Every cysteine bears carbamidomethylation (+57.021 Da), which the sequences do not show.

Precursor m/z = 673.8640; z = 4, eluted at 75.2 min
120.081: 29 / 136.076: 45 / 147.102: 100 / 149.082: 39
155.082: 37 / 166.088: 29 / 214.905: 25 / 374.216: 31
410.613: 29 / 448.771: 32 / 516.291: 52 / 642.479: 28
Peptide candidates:
1. LANPIAADMSDMRPSLLPGLLAAAQR: weak
Peak annotations:
y3 374.216
y9^2+ 448.771
y5 516.291

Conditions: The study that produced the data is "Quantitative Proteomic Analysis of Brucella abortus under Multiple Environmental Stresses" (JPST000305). This sample is of Brucella abortus origin. Experimental condition: strain: 104-M; material: cells. The digesting enzyme was trypsin. The measurements were made on Q Exactive.